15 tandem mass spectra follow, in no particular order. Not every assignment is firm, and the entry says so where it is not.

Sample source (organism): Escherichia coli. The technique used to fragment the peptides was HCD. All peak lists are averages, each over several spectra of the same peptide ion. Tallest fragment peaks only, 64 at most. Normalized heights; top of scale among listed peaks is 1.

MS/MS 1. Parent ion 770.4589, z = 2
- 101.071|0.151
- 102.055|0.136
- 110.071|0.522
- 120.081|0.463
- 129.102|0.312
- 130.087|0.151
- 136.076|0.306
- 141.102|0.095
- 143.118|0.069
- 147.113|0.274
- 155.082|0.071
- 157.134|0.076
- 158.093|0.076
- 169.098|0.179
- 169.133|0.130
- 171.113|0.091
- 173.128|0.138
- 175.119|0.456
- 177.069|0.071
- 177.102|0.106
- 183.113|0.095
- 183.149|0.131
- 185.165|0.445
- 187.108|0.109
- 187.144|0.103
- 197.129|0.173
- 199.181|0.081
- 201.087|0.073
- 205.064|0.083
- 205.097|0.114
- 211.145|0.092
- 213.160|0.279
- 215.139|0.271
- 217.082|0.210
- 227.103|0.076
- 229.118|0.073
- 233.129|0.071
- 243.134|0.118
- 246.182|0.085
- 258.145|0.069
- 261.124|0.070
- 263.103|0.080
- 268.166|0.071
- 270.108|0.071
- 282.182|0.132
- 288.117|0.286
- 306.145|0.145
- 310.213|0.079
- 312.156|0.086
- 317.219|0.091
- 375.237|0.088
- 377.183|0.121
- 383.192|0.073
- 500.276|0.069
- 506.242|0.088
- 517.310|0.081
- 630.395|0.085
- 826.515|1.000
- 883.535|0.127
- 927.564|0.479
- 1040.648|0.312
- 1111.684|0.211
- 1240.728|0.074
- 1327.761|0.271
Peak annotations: 175.119 y1 +R | 375.237 y3 +SL | 517.310 y5 +AA | 630.395 y6 +L | 826.515 y8 +PV | 927.564 y9 +T | 1040.648 y10 +L | 1111.684 y11 +A | 1240.728 y12 +E | 1327.761 y13 +S | 213.160 b2 +VL | 500.276 b5 +SEA | 158.093 y1-NH3 | 282.182 b3-H2O | 185.165 a2 | 270.108 int(SEA-H2O) | 288.117 int(SEA) | 310.213 int(PVL) | 102.055 immonium E
Rank 1: VLSEALTPVLAASLR
Posterior probability: 99%

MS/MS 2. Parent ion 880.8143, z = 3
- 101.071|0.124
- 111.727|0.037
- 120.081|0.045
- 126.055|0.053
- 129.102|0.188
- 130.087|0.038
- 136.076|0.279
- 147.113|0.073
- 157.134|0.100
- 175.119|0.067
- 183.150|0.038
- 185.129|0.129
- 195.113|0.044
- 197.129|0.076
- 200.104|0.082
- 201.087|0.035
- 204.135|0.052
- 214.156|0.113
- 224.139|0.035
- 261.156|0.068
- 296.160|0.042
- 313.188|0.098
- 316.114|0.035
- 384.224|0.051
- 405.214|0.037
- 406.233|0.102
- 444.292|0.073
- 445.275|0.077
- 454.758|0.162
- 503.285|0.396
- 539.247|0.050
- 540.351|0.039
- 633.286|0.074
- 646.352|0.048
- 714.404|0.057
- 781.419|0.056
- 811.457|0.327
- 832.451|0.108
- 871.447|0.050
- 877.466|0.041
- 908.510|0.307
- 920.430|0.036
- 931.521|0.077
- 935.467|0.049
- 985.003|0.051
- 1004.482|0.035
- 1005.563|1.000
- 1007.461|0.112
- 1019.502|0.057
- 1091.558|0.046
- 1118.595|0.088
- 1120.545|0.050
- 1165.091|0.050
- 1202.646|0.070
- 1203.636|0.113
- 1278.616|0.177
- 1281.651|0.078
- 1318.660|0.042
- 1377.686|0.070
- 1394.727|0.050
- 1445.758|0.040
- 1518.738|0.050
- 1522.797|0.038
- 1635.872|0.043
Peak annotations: 147.113 y1 +K | 714.404 y6 | 811.457 y7 +P | 406.233 y7++ | 908.510 y8 +P | 454.758 y8++ | 1005.563 y9 +P | 503.285 y9++ | 540.351 b5 | 1118.595 b10 | 1281.651 b11 +Y | 1394.727 b12 +L | 1522.797 b13 +Q | 1635.872 b14 +L | 129.102 y1-H2O | 130.087 y1-NH3 | 157.134 int(AL-CO) | 185.129 int(AL) | 195.113 int(PP) | 200.104 int(QA) | 313.188 int(QAL) | 405.214 int(YLQ) | 633.286 int(PPPPED) | 101.071 immonium Q | 136.076 immonium Y
Rank 1: VKQALTEQGYYLQLPPPPEDLLK
Posterior probability: 90%

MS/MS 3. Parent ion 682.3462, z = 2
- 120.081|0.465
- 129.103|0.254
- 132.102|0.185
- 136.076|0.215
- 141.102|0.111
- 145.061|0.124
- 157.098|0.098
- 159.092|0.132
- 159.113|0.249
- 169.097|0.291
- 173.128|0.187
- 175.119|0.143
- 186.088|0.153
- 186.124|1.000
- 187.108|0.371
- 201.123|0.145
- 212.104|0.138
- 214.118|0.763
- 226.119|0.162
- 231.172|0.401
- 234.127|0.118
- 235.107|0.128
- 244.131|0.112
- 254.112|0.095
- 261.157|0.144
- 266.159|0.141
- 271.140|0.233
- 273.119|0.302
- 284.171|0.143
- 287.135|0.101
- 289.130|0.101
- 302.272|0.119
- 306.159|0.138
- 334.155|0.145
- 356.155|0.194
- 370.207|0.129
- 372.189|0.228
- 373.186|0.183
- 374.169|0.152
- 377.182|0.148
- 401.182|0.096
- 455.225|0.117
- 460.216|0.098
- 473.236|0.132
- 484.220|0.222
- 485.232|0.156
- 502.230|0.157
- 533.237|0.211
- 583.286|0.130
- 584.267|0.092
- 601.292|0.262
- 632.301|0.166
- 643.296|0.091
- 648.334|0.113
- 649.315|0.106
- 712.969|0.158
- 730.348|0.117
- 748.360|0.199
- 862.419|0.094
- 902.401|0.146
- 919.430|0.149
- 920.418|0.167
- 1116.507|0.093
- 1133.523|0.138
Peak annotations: 132.102 y1 +L | 231.172 y2 +V | 187.108 b2 +VS | 244.131 b3 +G | 372.189 b4 +Q | 473.236 b5 +T | 601.292 b6 +Q | 748.360 b7 +F | 919.430 b9 +NG | 1133.523 b11 +VN[+0.9840] | 169.097 b2-H2O | 226.119 b3-H2O | 455.225 b5-H2O | 583.286 b6-H2O | 584.267 b6-NH3 | 730.348 b7-H2O | 902.401 b9-NH3 | 1116.507 b11-NH3 | 159.113 a2 | 271.140 int(NGV) | 273.119 int(SGQ) | 287.135 int(GQT) | 374.169 int(SGQT) | 377.182 int(TQF) | 120.081 immonium F | 920.418 b9 M+1
Rank 1: VSGQTQFNGVN[+0.9840]VL
Posterior probability: 90%
Alternative assignments: VSGQTQFN[+0.9840]GVNVL (5%)
Localization is not certain.

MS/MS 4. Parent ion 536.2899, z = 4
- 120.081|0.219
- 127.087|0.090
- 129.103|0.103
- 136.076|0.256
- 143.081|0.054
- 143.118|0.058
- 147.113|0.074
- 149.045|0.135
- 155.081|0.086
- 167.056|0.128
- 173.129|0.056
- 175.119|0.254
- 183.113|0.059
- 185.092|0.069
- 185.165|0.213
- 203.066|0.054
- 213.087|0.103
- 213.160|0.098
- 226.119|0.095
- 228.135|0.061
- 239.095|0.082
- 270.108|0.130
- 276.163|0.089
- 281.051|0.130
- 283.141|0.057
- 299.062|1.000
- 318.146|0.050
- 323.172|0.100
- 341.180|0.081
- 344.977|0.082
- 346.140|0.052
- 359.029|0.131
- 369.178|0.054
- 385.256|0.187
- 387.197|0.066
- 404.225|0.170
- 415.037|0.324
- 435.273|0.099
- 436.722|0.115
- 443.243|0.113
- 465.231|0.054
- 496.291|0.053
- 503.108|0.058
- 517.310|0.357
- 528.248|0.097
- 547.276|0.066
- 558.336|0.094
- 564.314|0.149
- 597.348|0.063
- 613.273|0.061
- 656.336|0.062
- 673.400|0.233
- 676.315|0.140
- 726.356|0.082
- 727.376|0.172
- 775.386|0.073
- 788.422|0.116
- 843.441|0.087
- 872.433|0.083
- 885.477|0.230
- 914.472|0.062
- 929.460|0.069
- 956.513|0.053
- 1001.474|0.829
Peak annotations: 175.119 y1 +R | 404.225 y3 +QT | 517.310 y4 +L | 673.400 y6 +GV | 788.422 y7 +D | 885.477 y8 +P | 443.243 y8++ | 213.160 b2 +VL | 843.441 b9 | 956.513 b10 +L | 387.197 y3-NH3 | 185.165 a2 | 270.108 int(PDG) | 283.141 int(PQG) | 369.178 int(PDGV) | 120.081 immonium F
Rank 1: VLPQGFGSGLVAMPDGVLQTR
Posterior probability: 99%

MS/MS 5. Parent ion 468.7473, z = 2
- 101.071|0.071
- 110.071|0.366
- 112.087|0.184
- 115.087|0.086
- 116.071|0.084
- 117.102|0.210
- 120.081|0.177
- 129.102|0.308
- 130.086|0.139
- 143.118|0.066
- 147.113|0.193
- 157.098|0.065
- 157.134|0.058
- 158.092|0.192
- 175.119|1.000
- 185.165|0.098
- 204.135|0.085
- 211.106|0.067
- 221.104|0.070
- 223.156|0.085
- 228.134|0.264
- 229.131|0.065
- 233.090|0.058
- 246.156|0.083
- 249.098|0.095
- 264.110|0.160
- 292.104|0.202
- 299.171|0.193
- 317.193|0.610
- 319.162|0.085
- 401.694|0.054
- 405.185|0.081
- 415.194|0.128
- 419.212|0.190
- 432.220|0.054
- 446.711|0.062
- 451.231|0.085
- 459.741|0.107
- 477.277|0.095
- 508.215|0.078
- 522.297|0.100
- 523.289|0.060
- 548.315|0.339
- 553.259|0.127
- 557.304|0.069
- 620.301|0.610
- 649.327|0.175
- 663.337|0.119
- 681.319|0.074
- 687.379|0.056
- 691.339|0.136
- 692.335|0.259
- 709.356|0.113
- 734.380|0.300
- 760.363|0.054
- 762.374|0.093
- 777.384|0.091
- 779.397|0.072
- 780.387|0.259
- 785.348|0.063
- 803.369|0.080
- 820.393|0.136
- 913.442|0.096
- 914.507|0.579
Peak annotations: 175.119 y1 +R | 246.156 y2 +A | 317.193 y3 +A | 709.356 y7 | 419.212 y8++ +Q | 228.134 b2 +VQ | 299.171 b3 +A | 620.301 b6 +LAD[+21.9819] | 691.339 b7 +A | 762.374 b8 +A | 158.092 y1-NH3 | 229.131 y2-NH3 | 508.215 y5-NH3 | 692.335 y7-NH3 | 820.393 y8-NH3 | 211.106 b2-NH3 | 663.337 a7 | 734.380 a8 | 459.741 p-H2O++ | 101.071 immonium Q | 112.087 immonium R-NH3
Rank 1: VQALADAAR, carrying a sodium ion in place of a proton (+21.982 Da) at an undetermined site
Posterior probability: 99%

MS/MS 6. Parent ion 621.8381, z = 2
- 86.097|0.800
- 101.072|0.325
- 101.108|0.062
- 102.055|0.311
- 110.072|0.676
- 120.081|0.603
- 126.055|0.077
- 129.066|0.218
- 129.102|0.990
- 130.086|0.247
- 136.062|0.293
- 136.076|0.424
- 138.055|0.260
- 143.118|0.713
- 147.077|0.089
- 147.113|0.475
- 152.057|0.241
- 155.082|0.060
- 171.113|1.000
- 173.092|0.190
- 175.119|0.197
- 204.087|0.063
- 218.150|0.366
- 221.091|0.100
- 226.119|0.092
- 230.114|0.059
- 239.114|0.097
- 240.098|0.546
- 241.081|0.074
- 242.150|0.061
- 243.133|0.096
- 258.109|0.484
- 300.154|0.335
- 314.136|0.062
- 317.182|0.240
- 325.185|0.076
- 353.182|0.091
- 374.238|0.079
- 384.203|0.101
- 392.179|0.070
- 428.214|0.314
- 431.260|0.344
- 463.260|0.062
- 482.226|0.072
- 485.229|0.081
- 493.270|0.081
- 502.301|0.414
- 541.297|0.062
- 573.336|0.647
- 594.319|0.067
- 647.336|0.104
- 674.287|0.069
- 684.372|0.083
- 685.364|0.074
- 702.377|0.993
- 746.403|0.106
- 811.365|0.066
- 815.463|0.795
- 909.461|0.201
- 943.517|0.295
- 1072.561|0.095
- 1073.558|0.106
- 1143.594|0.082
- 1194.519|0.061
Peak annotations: 147.113 y1 +K | 218.150 y2 +A | 374.238 y4 +GV | 431.260 y5 +G | 502.301 y6 +A | 573.336 y7 +A | 702.377 y8 +E | 815.463 y9 +I | 943.517 y10 +Q | 1072.561 y11 +E | 1143.594 y12 +A | 171.113 b2 +VA | 300.154 b3 +E | 428.214 b4 +Q | 541.297 b5 +I | 129.102 y1-H2O | 130.086 y1-NH3 | 684.372 y8-H2O | 463.260 y10-H2O++ | 143.118 a2 | 129.066 int(AG) | 230.114 int(EQ-CO) | 240.098 int(EQ-H2O) | 242.150 int(QI) | 243.133 int(IE) | 258.109 int(EQ) | 86.097 immonium L/I | 101.072 immonium Q | 101.108 immonium K | 102.055 immonium E | 685.364 y8-H2O M+1 | 1073.558 y11 M+1
Rank 1: VAEQIEAAGGVAK
Posterior probability: 99%

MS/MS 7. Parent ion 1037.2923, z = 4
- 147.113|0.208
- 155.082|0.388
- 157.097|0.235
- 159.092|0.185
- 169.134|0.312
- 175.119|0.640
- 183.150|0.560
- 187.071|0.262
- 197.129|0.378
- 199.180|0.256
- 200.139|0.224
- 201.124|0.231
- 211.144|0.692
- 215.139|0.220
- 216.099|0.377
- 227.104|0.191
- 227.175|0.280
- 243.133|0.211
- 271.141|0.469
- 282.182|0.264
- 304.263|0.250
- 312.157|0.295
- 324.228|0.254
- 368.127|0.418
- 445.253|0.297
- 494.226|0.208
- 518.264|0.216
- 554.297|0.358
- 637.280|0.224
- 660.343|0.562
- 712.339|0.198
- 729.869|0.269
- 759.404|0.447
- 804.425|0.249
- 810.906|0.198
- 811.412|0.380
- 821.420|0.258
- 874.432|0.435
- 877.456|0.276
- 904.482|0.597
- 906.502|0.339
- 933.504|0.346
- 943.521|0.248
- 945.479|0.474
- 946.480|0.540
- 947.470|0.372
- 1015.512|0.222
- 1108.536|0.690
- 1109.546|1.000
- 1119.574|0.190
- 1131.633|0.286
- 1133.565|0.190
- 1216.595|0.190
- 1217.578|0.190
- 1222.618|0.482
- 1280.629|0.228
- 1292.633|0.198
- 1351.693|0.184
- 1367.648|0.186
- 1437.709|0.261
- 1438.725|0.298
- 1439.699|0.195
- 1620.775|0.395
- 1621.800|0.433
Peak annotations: 175.119 y1 +R | 445.253 y4 +GNV | 660.343 y6 +SQ | 759.404 y7 +V | 874.432 y8 +D | 945.479 y9 +A | 1108.536 y10 +Y | 1015.512 b19++ | 946.480 y9 M+1 | 947.470 y9 M+2
Rank 1: VLEKQMTARGYMVGPN[+0.9840]GPVNLQIIVSQLYADVSQGNVR
Posterior probability: 55%
Alternative assignments: another sequence or form (45%)

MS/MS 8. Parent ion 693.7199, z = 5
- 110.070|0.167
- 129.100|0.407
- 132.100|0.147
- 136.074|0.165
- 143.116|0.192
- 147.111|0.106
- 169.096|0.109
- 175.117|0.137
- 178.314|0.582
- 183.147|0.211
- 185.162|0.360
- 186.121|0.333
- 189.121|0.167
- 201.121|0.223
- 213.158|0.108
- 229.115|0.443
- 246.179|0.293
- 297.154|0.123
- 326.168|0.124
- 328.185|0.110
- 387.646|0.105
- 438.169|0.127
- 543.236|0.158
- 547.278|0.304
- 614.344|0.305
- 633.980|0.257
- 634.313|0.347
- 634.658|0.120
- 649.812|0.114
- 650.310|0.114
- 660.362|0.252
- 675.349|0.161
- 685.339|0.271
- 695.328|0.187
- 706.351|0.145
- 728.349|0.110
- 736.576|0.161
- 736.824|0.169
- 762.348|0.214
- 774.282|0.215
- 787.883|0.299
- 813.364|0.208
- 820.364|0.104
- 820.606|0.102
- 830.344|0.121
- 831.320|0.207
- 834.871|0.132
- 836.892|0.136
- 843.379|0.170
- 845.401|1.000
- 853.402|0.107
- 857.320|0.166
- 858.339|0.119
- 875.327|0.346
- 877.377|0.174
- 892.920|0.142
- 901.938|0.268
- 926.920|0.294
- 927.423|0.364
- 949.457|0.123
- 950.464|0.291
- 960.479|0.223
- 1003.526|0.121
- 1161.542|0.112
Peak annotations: 147.111 y1 +K | 246.179 y2 +V | 614.344 y6 | 960.479 y10 | 649.812 y13++ +NSH | 706.351 y14++ +L | 787.883 y15++ +Y | 845.401 y16++ +D | 901.938 y17++ +I | 950.464 y18++ +P | 633.980 y18+++ | 129.100 y1-H2O | 836.892 y16-NH3++ | 326.168 int(PID) | 110.070 immonium H | 136.074 immonium Y | 634.313 y18+++ M+1 | 634.658 y18+++ M+2 | 650.310 y13++ M+1
Rank 1: VRC[+57.0215]M[+15.9949]QM[+15.9949]AM[+15.9949]HGVDTPIDYLNSHGTSTPVGDVK
Posterior probability: 90%

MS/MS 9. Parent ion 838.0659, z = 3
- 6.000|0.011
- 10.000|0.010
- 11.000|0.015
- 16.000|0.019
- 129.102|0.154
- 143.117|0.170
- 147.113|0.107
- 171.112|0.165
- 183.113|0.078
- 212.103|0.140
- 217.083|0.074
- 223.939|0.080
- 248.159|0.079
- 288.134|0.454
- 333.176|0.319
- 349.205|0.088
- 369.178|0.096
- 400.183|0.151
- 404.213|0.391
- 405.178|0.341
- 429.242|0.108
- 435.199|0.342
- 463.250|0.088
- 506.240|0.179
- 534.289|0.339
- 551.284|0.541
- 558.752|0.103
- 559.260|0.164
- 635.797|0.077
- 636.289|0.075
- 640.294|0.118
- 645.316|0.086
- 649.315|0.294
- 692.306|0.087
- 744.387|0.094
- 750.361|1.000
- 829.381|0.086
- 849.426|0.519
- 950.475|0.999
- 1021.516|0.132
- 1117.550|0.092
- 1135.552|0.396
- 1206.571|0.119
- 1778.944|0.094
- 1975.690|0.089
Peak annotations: 147.113 y1 +K | 248.159 y2 +T | 349.205 y3 +T | 463.250 y4 +N | 534.289 y5 +A | 649.315 y6 +D | 750.361 y7 +T | 849.426 y8 +V | 950.475 y9 +T | 1021.516 y10 +A | 1135.552 y11 +N | 1206.571 y12 +A | 171.112 b2 +VA | 400.183 b4 +ND | 129.102 y1-H2O | 1117.550 y11-H2O | 645.316 y13-H2O++ | 640.294 b7-NH3 | 143.117 a2 | 217.083 int(TD)
Rank 1: VANDGTVTM[+15.9949]ATGATANATVTDANTTK
Posterior probability: 99%

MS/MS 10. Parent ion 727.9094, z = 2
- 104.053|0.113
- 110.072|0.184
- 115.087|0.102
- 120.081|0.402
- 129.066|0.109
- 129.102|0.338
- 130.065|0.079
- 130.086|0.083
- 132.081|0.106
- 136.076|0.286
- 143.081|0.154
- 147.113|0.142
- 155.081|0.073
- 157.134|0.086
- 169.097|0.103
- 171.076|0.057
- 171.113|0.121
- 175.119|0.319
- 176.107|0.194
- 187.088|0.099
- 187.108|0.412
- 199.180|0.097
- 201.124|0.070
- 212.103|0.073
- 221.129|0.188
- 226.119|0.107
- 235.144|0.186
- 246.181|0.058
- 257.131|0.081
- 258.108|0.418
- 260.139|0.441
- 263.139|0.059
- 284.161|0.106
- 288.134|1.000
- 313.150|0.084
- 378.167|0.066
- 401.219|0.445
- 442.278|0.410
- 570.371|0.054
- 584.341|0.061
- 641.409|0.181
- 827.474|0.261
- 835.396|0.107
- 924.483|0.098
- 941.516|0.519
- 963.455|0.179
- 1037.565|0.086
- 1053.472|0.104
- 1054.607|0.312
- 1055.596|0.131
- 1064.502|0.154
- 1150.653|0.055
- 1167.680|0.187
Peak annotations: 175.119 y1 +R | 442.278 y4 +PGL | 570.371 y5 +K | 641.409 y6 +A | 827.474 y8 +GE | 941.516 y9 +N | 1054.607 y10 +I | 1167.680 y11 +L | 584.341 y11++ | 288.134 b2 +TW | 401.219 b3 +L | 924.483 y9-NH3 | 1037.565 y10-NH3 | 1150.653 y11-NH3 | 260.139 a2 | 155.081 int(PG) | 171.113 int(GL) | 258.108 int(GEA) | 1055.596 y10 M+1
Rank 1: TWLINGEAKPGLR
Posterior probability: 99%

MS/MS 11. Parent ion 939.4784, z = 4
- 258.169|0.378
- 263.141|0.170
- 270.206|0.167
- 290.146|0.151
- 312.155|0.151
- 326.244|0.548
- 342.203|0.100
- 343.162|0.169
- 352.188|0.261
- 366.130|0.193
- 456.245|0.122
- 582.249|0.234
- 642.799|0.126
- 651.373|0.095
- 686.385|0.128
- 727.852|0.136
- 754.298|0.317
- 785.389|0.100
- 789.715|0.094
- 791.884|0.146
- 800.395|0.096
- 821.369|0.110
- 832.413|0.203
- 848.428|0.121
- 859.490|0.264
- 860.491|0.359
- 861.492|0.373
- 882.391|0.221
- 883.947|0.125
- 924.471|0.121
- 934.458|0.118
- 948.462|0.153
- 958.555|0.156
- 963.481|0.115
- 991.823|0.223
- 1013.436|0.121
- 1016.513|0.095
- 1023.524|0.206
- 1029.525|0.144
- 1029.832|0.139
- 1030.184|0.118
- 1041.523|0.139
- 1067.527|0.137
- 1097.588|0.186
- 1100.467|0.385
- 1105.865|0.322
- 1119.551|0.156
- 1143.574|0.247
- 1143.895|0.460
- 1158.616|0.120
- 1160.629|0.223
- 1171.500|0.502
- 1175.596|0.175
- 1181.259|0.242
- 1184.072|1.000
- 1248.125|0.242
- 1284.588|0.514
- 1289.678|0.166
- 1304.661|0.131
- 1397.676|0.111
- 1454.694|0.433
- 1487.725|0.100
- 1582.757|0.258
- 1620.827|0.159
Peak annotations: 290.146 y2 +DR | 582.249 y4 +YE | 754.298 y6 +GD | 882.391 y7 +K | 1013.436 y8 +M | 1100.467 y9 +S | 1171.500 y10 +A | 1284.588 y11 +I | 642.799 y11++ | 1397.676 y12 +I | 1454.694 y13 +G | 727.852 y13++ | 1582.757 y14 +Q | 791.884 y14++ | 848.428 y15++ +I | 883.947 y16++ +A | 948.462 y17++ +E | 1041.523 y19++ +SV | 1184.072 y22++ +PGM | 789.715 y22+++ | 1248.125 y23++ +K | 832.413 y23+++ | 1304.661 y24++ +I | 924.471 y25+++ +Y | 991.823 y27+++ +SD | 1029.525 y28+++ +L | 1143.895 y31+++ +LDN[+0.9840] | 326.244 b3 +VLL | 651.373 b6-H2O | 686.385 b12-NH3++ | 342.203 int(LLD) | 366.130 int(SDY)
Rank 1: VLLLDN[+0.9840]LSDYIKPGMSVEAIQGIIASMKGDYEDR
Posterior probability: 99%

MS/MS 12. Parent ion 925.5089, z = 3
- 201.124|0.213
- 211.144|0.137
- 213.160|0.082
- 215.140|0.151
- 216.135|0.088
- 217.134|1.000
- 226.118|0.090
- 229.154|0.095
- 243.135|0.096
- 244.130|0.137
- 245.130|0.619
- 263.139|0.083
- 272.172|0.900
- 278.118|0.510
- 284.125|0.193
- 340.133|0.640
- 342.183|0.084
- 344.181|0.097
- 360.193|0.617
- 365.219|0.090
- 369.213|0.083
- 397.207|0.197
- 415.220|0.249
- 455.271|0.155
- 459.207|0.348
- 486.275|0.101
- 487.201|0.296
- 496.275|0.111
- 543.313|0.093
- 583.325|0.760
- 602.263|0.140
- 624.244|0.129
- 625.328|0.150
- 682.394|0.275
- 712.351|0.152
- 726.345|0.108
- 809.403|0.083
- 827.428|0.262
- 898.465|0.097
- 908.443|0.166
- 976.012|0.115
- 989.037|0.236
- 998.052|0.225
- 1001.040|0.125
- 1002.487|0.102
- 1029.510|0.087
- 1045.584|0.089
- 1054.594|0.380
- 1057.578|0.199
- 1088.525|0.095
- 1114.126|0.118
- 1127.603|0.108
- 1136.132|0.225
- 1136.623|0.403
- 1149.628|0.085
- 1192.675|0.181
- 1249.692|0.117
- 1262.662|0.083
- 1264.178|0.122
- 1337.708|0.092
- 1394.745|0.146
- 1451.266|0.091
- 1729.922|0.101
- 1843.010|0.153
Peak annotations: 278.118 y2 +MQ | 213.160 b2 +VL | 415.220 b4 +DS | 543.313 b5 +K | 998.052 b19++ | 1054.594 b20++ +I | 1136.132 b21++ +Y | 1192.675 b22++ +L | 486.275 y4-H2O | 397.207 b4-H2O | 989.037 b19-H2O++ | 1045.584 b20-H2O++ | 1127.603 b21-NH3++ | 1136.623 b21++ M+1
Rank 1: VLDSKPSVLALNIQRGDSTIYLLMQ
Posterior probability: 90%

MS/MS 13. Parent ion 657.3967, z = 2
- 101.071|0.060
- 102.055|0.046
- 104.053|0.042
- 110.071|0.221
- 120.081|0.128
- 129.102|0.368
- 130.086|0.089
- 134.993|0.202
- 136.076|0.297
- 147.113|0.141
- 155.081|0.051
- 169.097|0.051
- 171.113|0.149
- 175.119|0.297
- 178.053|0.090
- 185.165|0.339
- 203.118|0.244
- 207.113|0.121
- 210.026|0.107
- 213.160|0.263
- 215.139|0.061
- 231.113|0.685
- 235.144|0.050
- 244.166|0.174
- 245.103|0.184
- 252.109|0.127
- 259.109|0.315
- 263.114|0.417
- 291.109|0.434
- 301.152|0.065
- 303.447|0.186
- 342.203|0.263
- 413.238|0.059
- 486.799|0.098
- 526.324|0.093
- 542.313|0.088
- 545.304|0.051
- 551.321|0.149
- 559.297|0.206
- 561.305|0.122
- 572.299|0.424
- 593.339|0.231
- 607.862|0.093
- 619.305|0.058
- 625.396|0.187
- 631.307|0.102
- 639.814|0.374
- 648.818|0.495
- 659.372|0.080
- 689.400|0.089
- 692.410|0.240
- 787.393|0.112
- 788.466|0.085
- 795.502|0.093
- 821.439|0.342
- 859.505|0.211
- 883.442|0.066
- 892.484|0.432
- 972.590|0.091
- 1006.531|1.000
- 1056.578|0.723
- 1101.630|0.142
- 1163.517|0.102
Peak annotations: 147.113 y1 +K | 244.166 y2 +P | 561.305 y5 +GM[+15.9949]L | 689.400 y6 +K | 788.466 y7 +V | 859.505 y8 +A | 972.590 y9 +I | 486.799 y9++ | 1101.630 y10 +E | 551.321 y10++ | 607.862 y11++ +I | 213.160 b2 +VI | 342.203 b3 +E | 526.324 b5 +IA | 625.396 b6 +V | 129.102 y1-H2O | 130.086 y1-NH3 | 795.502 y8-CH4SO | 542.313 y10-H2O++ | 185.165 a2 | 413.238 int(EIAV) | 102.055 immonium E | 104.053 immonium M
Rank 1: VIEIAVKGM[+15.9949]LPK
Posterior probability: 99%

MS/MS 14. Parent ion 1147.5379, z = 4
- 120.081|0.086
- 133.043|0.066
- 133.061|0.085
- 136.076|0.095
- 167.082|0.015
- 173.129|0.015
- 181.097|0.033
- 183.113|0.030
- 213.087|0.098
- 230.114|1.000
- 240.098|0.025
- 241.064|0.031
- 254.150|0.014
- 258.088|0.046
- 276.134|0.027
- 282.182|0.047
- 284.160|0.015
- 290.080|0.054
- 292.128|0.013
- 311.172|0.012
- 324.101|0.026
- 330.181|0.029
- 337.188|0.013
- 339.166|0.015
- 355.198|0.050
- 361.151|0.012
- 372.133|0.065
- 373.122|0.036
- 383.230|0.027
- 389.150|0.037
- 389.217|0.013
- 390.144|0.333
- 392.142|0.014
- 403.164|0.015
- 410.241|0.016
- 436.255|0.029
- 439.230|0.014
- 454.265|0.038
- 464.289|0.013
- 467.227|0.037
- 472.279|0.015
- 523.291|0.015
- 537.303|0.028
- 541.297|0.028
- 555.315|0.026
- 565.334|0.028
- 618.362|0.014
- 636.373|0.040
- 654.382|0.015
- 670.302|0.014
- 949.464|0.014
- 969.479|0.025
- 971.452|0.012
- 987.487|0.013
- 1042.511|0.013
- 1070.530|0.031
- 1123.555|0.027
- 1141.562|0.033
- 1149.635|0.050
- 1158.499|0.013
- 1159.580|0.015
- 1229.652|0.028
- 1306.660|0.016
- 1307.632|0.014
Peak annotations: 133.061 y1 +N | 230.114 y2 +P | 390.144 y3 +C[+57.0215] | 472.279 b5 | 987.487 b10 | 1159.580 b12 +TA | 1306.660 b13 +F | 213.087 y2-NH3 | 372.133 y3-H2O | 373.122 y3-NH3 | 183.113 b2-H2O | 282.182 b3-H2O | 383.230 b4-H2O | 454.265 b5-H2O | 541.297 b6-H2O | 654.382 b7-H2O | 969.479 b10-H2O | 1070.530 b11-H2O | 1141.562 b12-H2O | 173.129 a2 | 258.088 int(C[+57.0215]P) | 290.080 int(C[+57.0215]E) | 292.128 int(GAY) | 324.101 int(YC[+57.0215]) | 361.151 int(TQM) | 389.150 int(C[+57.0215]EV) | 403.164 int(LC[+57.0215]E) | 120.081 immonium F | 133.043 immonium C(cam) | 136.076 immonium Y
Rank 1: VTVTASLGEETAFLC[+57.0215]EVQQGGIFSIAGIEGTQMAHC[+57.0215]LGAYC[+57.0215]PN
Posterior probability: 60%
Alternative assignments: another sequence or form (40%)

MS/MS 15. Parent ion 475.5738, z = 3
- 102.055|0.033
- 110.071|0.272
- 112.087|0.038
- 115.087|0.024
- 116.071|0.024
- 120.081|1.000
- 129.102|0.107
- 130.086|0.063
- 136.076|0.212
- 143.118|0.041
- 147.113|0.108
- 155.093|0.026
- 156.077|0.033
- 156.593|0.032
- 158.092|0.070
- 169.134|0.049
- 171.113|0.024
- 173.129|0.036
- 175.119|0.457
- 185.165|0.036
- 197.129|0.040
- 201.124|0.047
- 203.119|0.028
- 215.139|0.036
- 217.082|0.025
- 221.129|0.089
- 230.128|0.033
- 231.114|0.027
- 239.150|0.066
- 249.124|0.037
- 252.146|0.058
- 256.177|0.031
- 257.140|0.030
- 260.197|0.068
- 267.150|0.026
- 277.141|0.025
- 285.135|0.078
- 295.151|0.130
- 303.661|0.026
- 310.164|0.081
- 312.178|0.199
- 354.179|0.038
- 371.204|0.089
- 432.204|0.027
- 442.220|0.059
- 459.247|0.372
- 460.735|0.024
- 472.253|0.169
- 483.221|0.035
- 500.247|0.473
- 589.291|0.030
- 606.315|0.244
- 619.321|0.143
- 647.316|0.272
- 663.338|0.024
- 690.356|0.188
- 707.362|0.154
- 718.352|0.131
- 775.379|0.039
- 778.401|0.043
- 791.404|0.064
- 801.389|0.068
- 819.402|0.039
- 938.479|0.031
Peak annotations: 175.119 y1 +R | 312.178 y2 +H | 156.593 y2++ | 459.247 y3 +F | 230.128 y3++ | 606.315 y4 +F | 303.661 y4++ | 707.362 y5 +T | 778.401 y6 +A | 256.177 b2 +VR | 371.204 b3 +D | 500.247 b4 +E | 647.316 b5 +F | 718.352 b6 +A | 819.402 b7 +T | 158.092 y1-NH3 | 295.151 y2-NH3 | 442.220 y3-NH3 | 589.291 y4-NH3 | 239.150 b2-NH3 | 120.081 b2-NH3++ | 483.221 b4-NH3 | 801.389 b7-H2O | 472.253 a4 | 619.321 a5 | 690.356 a6 | 791.404 a7 | 221.129 int(TF-CO) | 231.114 int(TF-H2O) | 249.124 int(TF) | 257.140 int(FH-CO) | 285.135 int(FH) | 432.204 int(FFH) | 102.055 immonium E | 110.071 immonium H | 112.087 immonium R-NH3
Rank 1: VRDEFATFFHR
Posterior probability: 99%